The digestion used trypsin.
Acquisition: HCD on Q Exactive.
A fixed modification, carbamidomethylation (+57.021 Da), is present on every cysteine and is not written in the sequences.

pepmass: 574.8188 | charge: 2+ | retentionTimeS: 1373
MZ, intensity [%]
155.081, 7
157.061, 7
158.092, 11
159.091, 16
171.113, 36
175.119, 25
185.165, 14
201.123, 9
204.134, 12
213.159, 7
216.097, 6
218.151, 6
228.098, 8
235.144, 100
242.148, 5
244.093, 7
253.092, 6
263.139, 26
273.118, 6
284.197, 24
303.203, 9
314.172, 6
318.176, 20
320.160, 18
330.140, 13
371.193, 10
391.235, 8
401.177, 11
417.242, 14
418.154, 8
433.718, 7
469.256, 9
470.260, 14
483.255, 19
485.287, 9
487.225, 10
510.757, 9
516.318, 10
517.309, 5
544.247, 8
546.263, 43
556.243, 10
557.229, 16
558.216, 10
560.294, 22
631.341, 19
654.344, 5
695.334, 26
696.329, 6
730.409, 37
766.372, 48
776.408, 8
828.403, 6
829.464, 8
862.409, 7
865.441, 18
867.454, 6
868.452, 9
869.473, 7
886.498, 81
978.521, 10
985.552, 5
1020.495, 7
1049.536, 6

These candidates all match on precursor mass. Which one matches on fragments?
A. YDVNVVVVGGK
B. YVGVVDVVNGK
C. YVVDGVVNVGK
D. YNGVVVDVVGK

Best fit: B
b and y ions matched in the spectrum: 2 for A, 9 for B, 7 for C and 3 for D.

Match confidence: 0.99
Fragment ions: 204.134 y2 | 318.176 y3 | 417.242 y4 | 516.318 y5 | 631.341 y6 | 730.409 y7 | 886.498 y9 | 263.139 b2 | 320.160 b3 | 869.473 y9-NH3 | 235.144 a2 | 314.172 int VVD | 371.193 int GVVD